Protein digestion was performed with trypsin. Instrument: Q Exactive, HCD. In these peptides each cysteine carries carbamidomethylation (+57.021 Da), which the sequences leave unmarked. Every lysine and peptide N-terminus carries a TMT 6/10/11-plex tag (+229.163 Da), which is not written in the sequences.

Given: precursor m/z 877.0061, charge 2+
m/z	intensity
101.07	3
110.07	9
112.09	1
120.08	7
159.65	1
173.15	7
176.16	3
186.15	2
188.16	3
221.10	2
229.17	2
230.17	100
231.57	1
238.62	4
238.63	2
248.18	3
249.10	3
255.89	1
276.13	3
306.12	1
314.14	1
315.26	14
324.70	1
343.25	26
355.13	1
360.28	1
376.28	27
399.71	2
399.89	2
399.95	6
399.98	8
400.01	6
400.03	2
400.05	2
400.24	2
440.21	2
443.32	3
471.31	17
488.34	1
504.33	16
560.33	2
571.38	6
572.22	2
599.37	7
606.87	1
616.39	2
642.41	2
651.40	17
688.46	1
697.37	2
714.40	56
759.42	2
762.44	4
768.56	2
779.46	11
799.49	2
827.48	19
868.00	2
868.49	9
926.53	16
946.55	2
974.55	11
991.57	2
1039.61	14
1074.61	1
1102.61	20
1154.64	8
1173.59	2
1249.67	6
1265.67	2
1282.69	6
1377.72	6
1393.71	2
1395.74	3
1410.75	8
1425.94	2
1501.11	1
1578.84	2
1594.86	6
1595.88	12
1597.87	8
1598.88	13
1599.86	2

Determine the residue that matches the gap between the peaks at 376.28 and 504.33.
They sit 128.05 apart, and that matches glutamine (Q) (residue mass 128.06).

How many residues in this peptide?
Its length is 10 residues.

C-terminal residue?
Lysine, K.

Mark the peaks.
[(101.07, "Q immonium"), (120.08, "F immonium"), (230.17, "intact tag"), (276.13, "internal FQ"), (315.26, "a1"), (343.25, "b1"), (376.28, "y1"), (443.32, "a2"), (471.31, "b2"), (504.33, "y2"), (571.38, "a3"), (599.37, "b3"), (651.40, "y3"), (697.37, "b4-NH3"), (714.40, "b4"), (762.44, "y4-NH3"), (779.46, "y4"), (799.49, "a5"), (827.48, "b5"), (868.00, "precursor-H2O(2+)"), (868.49, "precursor-NH3(2+)"), (926.53, "y5"), (946.55, "a6"), (974.55, "b6"), (1039.61, "y6"), (1074.61, "a7"), (1102.61, "b7"), (1154.64, "y7"), (1249.67, "b8"), (1265.67, "y8-NH3"), (1282.69, "y8"), (1410.75, "y9")]

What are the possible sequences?
1. LQQDIFQFQK (confident, 99%)

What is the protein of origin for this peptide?
Golgi membrane protein 1 (Golm1, A0ABK0M4C4), residues 210 to 219.